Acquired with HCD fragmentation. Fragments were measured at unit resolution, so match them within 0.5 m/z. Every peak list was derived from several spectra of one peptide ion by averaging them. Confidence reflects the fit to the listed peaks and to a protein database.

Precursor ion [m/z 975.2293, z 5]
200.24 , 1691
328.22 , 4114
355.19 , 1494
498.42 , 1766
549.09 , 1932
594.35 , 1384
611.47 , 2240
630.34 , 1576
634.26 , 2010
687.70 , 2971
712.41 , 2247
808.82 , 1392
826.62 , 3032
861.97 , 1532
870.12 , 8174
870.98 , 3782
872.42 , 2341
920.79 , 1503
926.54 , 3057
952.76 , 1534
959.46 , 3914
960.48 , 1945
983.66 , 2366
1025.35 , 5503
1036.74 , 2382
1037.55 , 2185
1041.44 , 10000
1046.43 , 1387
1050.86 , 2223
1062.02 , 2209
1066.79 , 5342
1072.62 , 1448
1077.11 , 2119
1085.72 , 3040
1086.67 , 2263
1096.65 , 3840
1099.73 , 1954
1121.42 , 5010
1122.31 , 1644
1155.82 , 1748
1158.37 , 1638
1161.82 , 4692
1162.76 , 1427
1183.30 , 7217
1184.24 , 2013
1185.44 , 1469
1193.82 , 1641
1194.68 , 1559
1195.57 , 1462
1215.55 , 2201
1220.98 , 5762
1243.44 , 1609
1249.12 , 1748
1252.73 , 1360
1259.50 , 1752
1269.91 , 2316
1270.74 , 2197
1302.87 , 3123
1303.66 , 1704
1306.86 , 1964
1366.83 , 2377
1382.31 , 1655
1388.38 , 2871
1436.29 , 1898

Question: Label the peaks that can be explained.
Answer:
y_5+: 634.26
y_7+ +TH: 872.42
y_8+ +S: 959.46
y_9+ +H: 1096.65
y_10+ +Y: 1259.50
y_10++: 630.34
y_13++ +YDN: 826.62
y_14++ +S: 870.12
y_15++ +I: 926.54
y_16++ +N: 983.66
y_18++ +GF: 1085.72
y_22++: 1302.87
y_23++ +Q: 1366.83
y_30+++: 1183.30
y_31+++ +I: 1220.98
y_32+++ +M(ox): 1269.91
b_2+ +AQ: 200.24
b_3+ +Q: 328.22
b_5+ +LG: 498.42
b_6+ +I: 611.47
b_7+ +T: 712.41
b_6-NH3+: 594.35
y_8+ isotope: 960.48

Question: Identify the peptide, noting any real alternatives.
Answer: AQQLGITPEQM(ox)IGEM(ox)SQEHQTDFAGFNISYDNYHSTHSEENR (very high, 99%)

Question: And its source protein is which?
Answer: Methionine--tRNA ligase (metG, P00959), residues 63 to 104.